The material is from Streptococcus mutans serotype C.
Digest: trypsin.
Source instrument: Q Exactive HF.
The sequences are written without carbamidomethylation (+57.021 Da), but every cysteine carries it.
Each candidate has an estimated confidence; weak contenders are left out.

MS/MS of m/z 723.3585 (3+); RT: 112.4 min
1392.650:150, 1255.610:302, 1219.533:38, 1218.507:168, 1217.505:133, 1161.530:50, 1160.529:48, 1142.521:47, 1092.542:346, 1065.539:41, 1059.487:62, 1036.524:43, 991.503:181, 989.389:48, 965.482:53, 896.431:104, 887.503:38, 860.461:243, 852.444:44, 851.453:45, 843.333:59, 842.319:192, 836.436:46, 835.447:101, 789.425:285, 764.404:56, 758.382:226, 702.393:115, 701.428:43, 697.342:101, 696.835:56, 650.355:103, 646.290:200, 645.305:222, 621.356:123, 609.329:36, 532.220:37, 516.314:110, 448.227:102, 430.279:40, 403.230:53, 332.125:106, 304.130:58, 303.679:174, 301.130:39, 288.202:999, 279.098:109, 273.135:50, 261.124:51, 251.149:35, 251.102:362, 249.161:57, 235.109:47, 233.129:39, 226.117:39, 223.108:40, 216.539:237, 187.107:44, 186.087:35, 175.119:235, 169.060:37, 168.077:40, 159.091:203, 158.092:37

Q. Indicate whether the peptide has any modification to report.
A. No.

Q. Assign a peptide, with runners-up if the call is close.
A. QGYSNLIHYTMASWLDIR [0.99]

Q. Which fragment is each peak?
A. y1 175.119, y2 288.202, y3 403.230, y4 516.314, y5 702.393, y6 789.425, y7 860.461, y8 991.503, y9 1092.542, y10 1255.610, y11^2 696.835, b2 186.087, b2-H2O 168.077, b2-NH3 169.060, b3-NH3 332.125, b5-H2O 532.220, b6-H2O 645.305, b7-H2O 758.382, b8-NH3 896.431, b8-H2O^2 448.227, b9-NH3 1059.487, b10-NH3 1160.529, a2 158.092, int(YS-CO) 223.108, int(YS) 251.102, int(IH) 251.149, int(HY-CO) 273.135, int(HY) 301.130, int(TMA) 304.130, immonium W 159.091, b10-NH3 iso1 1161.530

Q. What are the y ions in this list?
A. y1, y2, y3, y4, y5, y6, y7, y8, y9, y10 and y11.